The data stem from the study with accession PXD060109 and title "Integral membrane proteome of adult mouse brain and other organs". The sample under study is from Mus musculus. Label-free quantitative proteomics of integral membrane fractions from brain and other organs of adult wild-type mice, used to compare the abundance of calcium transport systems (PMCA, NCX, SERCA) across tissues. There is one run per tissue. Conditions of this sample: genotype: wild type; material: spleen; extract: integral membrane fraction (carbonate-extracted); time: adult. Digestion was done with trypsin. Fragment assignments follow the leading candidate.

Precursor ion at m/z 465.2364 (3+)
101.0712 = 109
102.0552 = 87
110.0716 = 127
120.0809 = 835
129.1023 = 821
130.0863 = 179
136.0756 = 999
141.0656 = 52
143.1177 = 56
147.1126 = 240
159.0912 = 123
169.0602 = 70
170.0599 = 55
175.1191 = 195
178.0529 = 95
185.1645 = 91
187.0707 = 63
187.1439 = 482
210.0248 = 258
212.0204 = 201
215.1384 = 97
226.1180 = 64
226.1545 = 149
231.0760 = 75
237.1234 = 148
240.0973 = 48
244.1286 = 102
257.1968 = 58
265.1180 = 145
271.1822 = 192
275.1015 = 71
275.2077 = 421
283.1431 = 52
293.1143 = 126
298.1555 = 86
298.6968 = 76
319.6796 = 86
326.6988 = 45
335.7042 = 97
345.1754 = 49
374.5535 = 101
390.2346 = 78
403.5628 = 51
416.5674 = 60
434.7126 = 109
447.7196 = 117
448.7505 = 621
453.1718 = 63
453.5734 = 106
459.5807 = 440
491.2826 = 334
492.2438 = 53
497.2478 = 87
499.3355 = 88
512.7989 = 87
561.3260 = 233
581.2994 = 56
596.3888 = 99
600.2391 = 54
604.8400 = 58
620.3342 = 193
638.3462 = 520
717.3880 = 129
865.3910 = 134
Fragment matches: 147.1126 is y1 +K, 865.3910 is y8, 497.2478 is y9 2+ +K, 215.1384 is b2 +TL, 129.1023 is y1-H2O, 130.0863 is y1-NH3, 187.1439 is a2, 159.0912 is imm. W
Candidate: TLWKDDSSTNVK, probability 0.90
Chemical formula: C60H96N16O22
Mass error: -0.8 ppm
Share of listed intensity explained: 19%
Backbone bonds with an ion: 4 of 11
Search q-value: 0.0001
Observed mass: 1392.687 Da